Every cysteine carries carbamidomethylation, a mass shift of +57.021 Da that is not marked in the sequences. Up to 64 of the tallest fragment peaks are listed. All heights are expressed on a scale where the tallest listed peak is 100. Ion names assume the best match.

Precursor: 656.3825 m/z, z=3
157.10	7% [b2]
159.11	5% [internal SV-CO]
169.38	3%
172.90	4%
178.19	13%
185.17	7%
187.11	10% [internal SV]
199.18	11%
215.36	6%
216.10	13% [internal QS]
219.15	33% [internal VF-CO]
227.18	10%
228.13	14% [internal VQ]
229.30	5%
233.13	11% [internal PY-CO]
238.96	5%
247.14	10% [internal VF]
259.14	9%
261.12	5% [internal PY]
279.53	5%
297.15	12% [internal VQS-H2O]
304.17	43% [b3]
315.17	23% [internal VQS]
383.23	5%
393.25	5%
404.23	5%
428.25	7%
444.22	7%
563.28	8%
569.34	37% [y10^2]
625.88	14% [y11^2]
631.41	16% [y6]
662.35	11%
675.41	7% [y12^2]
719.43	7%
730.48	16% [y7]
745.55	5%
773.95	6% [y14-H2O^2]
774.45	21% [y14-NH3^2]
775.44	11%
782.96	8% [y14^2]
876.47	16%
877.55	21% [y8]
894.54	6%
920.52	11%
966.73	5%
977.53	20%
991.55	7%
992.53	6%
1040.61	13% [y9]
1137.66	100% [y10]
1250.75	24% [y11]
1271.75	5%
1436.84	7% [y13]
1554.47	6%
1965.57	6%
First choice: GVFVQSVLPYFVATKLAK
Estimated confidence: secure
Chemical formula: C96H151N21O23
Calculated monoisotopic mass: 1966.1292 Da
Share of listed intensity explained: 67%
Bonds covered: 11 of 17
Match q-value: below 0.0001
From protein: Very-long-chain 3-oxoacyl-CoA reductase (HSD17B12, Q53GQ0)
Position in protein: 224-241
Protein's organism: Homo sapiens
Precursor neutral mass: 1966.126 Da
Residues whose order the peaks leave open: G1-V2, A13-K18

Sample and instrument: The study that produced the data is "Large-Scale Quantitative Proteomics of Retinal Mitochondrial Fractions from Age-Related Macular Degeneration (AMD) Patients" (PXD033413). Source organism: Homo sapiens. Conditions of this sample: material: retinal pigment epithelium, organelle-enriched fraction; clinical group: no AMD (Minnesota Grading System stage 1). The proteins were cleaved with trypsin. Data were collected on Orbitrap Fusion Lumos.